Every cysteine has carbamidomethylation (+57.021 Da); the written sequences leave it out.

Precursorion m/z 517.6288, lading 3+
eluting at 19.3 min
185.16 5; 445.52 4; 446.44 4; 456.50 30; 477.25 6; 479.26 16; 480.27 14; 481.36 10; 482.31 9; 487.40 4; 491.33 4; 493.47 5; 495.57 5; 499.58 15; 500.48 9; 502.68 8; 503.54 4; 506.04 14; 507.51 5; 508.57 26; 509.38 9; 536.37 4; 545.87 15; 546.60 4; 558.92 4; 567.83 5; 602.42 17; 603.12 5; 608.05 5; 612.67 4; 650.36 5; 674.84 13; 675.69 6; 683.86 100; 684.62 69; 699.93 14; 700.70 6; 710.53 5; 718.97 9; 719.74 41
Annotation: y8^2+ = 477.25 | y9^2+ +H = 545.87 | y10^2+ +L = 602.42 | y11^2+ +Y = 683.86 | y11^3+ = 456.50 | y12^2+ +A = 719.74 | b2 +LA = 185.16 | b8^2+ = 479.26 | b9^2+ +D = 536.37 | b11^2+ +EV = 650.36 | b12^2+ +V = 699.93 | y11-18^2+ = 674.84
Best hit: LAYLHSHK[Label:13C(6)]DEVVK[Label:13C(6)]
Est. probability: 0.99
Next best: none found
Modifications: a heavy SILAC label on K8 and a heavy SILAC label on K13 | Theoretical neutral mass: 1549.8655 Da | Explained intensity: 49% | Organism: Mus musculus | Observed mass: 1549.865 Da | Order not fixed by the main ion series: S6-K8, E10-V11

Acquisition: Sample species: Mus musculus. Recorded for this sample: strain: TtT/GF; material: cultured cells; silac mix: vehicle (light) and SB431542 TGFβ receptor I inhibitor (heavy); fraction: fraction 21. Proteins were subjected to digestion with trypsin. Which instrument? LTQ Orbitrap. The fragment scans are low resolution (about ±0.5 m/z).